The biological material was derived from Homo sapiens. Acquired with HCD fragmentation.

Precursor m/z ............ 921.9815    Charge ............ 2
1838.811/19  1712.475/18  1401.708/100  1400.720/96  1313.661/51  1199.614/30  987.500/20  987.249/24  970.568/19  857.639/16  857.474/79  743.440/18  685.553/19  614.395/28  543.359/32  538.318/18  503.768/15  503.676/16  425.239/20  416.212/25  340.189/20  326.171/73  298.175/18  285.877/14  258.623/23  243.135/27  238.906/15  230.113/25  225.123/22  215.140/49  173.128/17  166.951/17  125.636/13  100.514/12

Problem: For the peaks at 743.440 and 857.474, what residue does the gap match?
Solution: That is a gap of 114.034, so it matches asparagine (N) (residue mass 114.043).

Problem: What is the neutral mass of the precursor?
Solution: Neutral mass: 1841.948 Da; formula: (m/z − 1.00728) × 2.

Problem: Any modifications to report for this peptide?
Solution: No.

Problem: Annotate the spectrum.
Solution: {"543.36": "y5", "614.40": "y6", "743.44": "y7", "857.47": "y8", "970.57": "y9", "1199.61": "y11", "1313.66": "y12", "1400.72": "y13", "243.14": "b2", "225.12": "b2-H2O", "326.17": "b3-H2O", "425.24": "b4-H2O", "215.14": "a2"}

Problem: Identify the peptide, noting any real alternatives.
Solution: ELTVSNNDINEAGVRVL (very high, 99%)

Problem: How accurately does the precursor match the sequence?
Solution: m/z calculated: 921.9814. Resulting error: +0.1 ppm.

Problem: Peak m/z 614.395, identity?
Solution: The ion at m/z 614.395 is y6, corresponding to the last 6 residues (AGVRVL), charge 1+.

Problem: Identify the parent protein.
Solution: Ribonuclease inhibitor (RNH1, P13489), residues 174 to 190.

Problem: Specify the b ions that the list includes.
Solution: b2.